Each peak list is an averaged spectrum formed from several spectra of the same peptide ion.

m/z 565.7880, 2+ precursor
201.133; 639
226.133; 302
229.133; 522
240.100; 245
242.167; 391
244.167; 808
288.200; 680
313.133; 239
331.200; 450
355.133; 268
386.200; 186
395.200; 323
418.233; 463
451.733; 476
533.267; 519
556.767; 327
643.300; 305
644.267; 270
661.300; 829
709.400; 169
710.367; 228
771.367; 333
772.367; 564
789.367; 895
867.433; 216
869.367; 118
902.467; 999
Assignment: EVIQQDSSPK [confident]
Calculated monoisotopic mass: 1129.5615 Da
Share of listed intensity explained: 64%
Cleavages seen: 7 of 9
Protein: Protein piccolo (Pclo, Q9JKS6)
Protein positions: 224-233
Peak assignments:
201.133; 639 = ?
226.133; 302 = ?
229.133; 522 = ?
240.100; 245 = ?
242.167; 391 = ?
244.167; 808 = y2
288.200; 680 = ?
313.133; 239 = ?
331.200; 450 = y3
355.133; 268 = ?
386.200; 186 = y7-H2O 2+
395.200; 323 = y7 2+
418.233; 463 = y4
451.733; 476 = y8 2+
533.267; 519 = y5
556.767; 327 = precursor-H2O 2+
643.300; 305 = y6-H2O
644.267; 270 = ?
661.300; 829 = y6
709.400; 169 = ?
710.367; 228 = ?
771.367; 333 = y7-H2O
772.367; 564 = y7-NH3
789.367; 895 = y7
867.433; 216 = ?
869.367; 118 = ?
902.467; 999 = y8

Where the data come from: Source organism: Rattus norvegicus. The data were collected using CID fragmentation.